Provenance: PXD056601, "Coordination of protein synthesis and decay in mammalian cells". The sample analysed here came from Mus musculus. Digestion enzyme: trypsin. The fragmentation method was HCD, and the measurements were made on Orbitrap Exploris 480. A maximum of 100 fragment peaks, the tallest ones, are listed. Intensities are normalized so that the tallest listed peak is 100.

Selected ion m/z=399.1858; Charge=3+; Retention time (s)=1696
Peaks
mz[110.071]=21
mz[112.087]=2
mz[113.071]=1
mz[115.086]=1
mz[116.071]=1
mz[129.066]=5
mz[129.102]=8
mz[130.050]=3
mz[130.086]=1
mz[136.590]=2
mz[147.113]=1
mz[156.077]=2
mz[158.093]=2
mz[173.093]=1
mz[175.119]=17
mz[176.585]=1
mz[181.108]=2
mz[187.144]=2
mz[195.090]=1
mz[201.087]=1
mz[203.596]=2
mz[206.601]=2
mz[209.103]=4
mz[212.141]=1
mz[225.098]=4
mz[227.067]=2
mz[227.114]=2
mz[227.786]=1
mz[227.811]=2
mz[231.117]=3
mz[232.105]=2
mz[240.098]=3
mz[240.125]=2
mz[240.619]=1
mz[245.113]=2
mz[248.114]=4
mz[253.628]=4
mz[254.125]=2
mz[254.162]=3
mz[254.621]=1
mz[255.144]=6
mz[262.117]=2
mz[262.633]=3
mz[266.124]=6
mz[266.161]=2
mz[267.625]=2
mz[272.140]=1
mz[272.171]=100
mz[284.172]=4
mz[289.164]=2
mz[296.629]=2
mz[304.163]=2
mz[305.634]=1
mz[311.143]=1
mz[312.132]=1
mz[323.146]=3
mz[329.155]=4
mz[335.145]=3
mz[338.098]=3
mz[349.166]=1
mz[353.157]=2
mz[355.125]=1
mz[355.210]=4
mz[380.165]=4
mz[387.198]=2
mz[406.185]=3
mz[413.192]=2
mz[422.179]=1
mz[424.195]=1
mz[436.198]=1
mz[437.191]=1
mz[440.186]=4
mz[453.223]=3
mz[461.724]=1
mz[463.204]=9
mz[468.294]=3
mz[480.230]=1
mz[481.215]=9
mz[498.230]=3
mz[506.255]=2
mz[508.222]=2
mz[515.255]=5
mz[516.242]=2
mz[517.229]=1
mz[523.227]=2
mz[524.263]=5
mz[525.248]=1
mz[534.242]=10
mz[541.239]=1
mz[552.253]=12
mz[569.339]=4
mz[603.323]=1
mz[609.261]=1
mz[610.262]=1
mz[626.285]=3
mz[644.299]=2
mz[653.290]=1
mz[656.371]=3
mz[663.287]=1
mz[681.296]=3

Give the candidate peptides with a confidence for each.
#1 GAHGGTAEQDPR - 99%

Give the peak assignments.
y2 272.171, imm H 110.071, y1 175.119, b7 552.253, y10++ 534.242, b6 481.215, b6-H2O 463.204, b3 266.124, y2-NH3 255.144, y4 515.255, b2 129.066, internal-AH 209.103, b3-H2O 248.114, b5 380.165, b8 681.296, y5-H2O 626.285, b4 323.146, a6 453.223, y4-NH3 498.230, y2-H2O 254.162, b7-H2O++ 267.625, y1-NH3 158.093, y5 644.299, imm R-NH3 112.087, b6-H2O++ 232.105, y2++ 136.590, internal-AH-CO 181.108, internal-HGGT 353.157, y3 387.198, y10-H2O++ 525.248, internal-AE 201.087, b8-H2O 663.287, internal-TA 173.093, y6-H2O++ 349.166
Looks chimeric with: HSSQTSTLAHK, charge 3, m/z 399.54; its peaks: y1 147.113, b2 225.098, y2 284.172, b3 312.132, y3 355.210, b4 440.186, y4 468.294, b5 541.239, y5 569.339, y6 656.371